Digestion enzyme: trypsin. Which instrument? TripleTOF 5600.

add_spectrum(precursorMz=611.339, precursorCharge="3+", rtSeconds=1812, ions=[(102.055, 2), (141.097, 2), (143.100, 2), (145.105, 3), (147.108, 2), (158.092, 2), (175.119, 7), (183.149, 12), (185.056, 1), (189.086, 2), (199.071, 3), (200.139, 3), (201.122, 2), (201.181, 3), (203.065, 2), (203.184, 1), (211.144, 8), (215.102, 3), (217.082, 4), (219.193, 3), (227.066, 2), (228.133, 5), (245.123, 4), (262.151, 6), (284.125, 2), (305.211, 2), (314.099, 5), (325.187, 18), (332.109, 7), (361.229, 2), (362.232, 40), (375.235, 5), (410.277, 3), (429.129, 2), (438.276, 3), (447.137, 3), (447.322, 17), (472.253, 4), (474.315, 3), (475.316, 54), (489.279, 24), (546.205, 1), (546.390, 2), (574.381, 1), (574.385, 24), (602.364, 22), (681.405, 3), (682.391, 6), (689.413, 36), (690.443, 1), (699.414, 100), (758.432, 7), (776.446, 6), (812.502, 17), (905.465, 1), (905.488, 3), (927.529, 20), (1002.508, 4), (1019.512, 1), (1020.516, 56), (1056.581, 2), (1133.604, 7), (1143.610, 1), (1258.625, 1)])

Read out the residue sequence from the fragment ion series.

The precursor appears at m/z 611.339 with charge 3+; its neutral mass is 1830.995 Da.

The y ladder begins at 19.018 (water plus a proton) and is read from the C-terminus:
y1 175.119: +156.101 = R
y2 262.151: +87.032 = S
y3 375.235: +113.084 = L/I
y4 489.279: +114.044 = N
y5 602.364: +113.085 = L/I
y6 699.414: +97.050 = P
y7 812.502: +113.088 = L/I
y8 927.529: +115.027 = D
y9 1056.581: +129.052 = E
y10 1143.610: +87.029 = S
y11 1258.625: +115.015 = D
Going from the last y ion to the whole peptide (MH+): 573.38 = a gap that may be L/I + R, after taking off the terminal +304.21 (this step gives no order)

The b ladder begins at 1.007 (a proton) and is read from the N-terminus:
b1 362.232: +361.225 = G with the terminal +304.21
b2 475.316: +113.084 = L/I
b3 574.385: +99.069 = V
b4 689.413: +115.028 = D
b5 776.446: +87.033 = S
b6 905.488: +129.042 = E
b7 1020.516: +115.028 = D
b8 1133.604: +113.088 = L/I

matched_peptide = [iTRAQ8plex]-GIVDSEDLPLNISR; calculated_mass = 1830.999 Da. The masses do not tell L from I, so that choice is not read from the ladders.

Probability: 0.99
Fragment ions:
y1 +R: 175.119
y2 +S: 262.151
y3 +I: 375.235
y4 +N: 489.279
y5 +L: 602.364
y6 +P: 699.414
y7 +L: 812.502
y8 +D: 927.529
y9 +E: 1056.581
y10 +S: 1143.610
y11 +D: 1258.625
b1 +[iTRAQ8plex]-G: 362.232
b2 +I: 475.316
b3 +V: 574.385
b4 +D: 689.413
b5 +S: 776.446
b6 +E: 905.488
b7 +D: 1020.516
b8 +L: 1133.604
y1-NH3: 158.092
y2-NH3: 245.123
y4-NH3: 472.253
y6-H2O: 681.405
y6-NH3: 682.391
b5-H2O: 758.432
b7-H2O: 1002.508
a2: 447.322
a3: 546.390
LP-CO internal: 183.149
DS-H2O internal: 185.056
SE-CO internal: 189.086
SE-H2O internal: 199.071
LN-CO internal: 200.139
IS internal: 201.122
DS internal: 203.065
LP internal: 211.144
VD internal: 215.102
SE internal: 217.082
LN internal: 228.133
DSE-H2O internal: 314.099
PLN internal: 325.187
DSE internal: 332.109
DSED internal: 447.137
imm E: 102.055
intact tag: 305.211